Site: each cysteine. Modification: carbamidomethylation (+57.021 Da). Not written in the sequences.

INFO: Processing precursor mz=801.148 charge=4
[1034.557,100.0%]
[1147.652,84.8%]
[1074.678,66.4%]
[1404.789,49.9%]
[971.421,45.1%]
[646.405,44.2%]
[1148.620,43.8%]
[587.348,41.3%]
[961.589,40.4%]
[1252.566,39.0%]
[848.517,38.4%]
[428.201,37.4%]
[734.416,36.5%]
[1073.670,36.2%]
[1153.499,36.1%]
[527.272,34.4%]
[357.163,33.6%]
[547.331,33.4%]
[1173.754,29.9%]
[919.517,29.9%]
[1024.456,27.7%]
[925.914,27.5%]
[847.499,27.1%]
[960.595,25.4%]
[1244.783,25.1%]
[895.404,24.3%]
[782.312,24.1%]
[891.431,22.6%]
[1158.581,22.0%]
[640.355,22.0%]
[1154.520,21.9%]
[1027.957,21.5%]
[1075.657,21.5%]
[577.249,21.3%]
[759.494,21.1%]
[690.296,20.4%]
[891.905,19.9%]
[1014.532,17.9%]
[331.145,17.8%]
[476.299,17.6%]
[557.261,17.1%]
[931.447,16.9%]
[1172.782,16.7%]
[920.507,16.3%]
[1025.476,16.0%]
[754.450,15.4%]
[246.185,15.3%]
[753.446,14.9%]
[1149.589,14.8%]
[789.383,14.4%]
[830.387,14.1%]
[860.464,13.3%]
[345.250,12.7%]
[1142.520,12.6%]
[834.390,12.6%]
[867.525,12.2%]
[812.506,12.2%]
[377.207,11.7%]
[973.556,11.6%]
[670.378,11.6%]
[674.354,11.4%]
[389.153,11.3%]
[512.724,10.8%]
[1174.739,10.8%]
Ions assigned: 246.185 = y2+; 345.250 = y3+; 476.299 = y4+; 547.331 = y5+; 646.405 = y6+; 759.494 = y7+; 919.517 = y8+; 1034.557 = y9+; 1147.652 = y10+; 782.312 = b7+; 895.404 = b8+; 1024.456 = b9+; 512.724 = b9++; 1153.499 = b10+; 577.249 = b10++; 1252.566 = b11+; 834.390 = b15++; 971.421 = b17++; 1027.957 = b18++; 389.153 = IDC internal
Match: AQHSENDLEEVGKTENCIIDCLVAMVVK (very strong, 99%)
Intensity explained: 38%; Bonds covered: 16 of 27; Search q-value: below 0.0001; Protein match: HEAT repeat-containing protein 1 (HEATR1, Q9H583); Measured neutral mass: 3200.563 Da

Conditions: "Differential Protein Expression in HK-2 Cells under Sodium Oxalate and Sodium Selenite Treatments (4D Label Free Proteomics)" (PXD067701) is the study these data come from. The sample was obtained from Homo sapiens. Sample details: strain: HK-2; material: cells. The digest was prepared with trypsin. Instrument: Q Exactive; fragmentation: HCD.